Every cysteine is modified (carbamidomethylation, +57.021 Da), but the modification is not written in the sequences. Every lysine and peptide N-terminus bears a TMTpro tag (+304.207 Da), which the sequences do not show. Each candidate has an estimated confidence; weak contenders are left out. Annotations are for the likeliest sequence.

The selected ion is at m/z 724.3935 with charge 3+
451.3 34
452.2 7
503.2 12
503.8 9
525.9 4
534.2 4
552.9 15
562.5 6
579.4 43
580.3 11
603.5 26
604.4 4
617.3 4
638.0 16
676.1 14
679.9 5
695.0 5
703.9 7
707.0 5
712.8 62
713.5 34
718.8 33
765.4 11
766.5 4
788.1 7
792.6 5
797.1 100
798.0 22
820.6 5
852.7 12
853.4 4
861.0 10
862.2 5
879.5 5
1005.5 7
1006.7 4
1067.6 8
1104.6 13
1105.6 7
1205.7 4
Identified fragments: 451.3 y1, 452.2 y1 isotope, 503.2 b6++, 534.2 y6++, 552.9 b7++, 579.4 y2, 580.3 y2 isotope, 603.5 b8++, 638.0 b9-H2O++, 676.1 y9++, 695.0 b10-H2O++, 703.9 b10++, 765.4 y3, 766.5 y3 isotope, 788.1 b11-H2O++, 797.1 b11++, 820.6 b4, 861.0 b12++, 879.5 y4, 1005.5 b6, 1006.7 b6 isotope, 1067.6 y6, 1104.6 b7, 1105.6 b7 isotope, 1205.7 b8
Putative IDs:
1. WESLNAVTSNWQK (confidence 99%)
PTMs: only the fixed ones; Calculated mass: 2170.1668 Da; Precursor mass error: -3.7 ppm; Explained intensity: 64%; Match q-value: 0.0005; Organism: Homo sapiens; Neutral mass: 2170.159 Da; Residues the ladder does not order: W1-L4, N5-A6

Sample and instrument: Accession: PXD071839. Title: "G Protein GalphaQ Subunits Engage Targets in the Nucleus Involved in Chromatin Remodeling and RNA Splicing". Species sampled: Homo sapiens. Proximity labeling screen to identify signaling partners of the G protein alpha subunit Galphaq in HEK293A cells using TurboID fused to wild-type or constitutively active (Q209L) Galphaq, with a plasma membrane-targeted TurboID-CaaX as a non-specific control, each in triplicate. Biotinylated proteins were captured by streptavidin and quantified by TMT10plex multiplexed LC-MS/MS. Experimental condition: strain: HEK293A; material: cells; extract: streptavidin pulldown of biotinylated proteins; multiplexed conditions: Galphaq(Q209L)-TurboID, Galphaq(wild type)-TurboID, TurboID-CaaX control. Proteins were digested with trypsin. MS2 spectra: CID, acquired on Orbitrap Fusion. Fragment masses are of low resolution, good to about 0.5 m/z.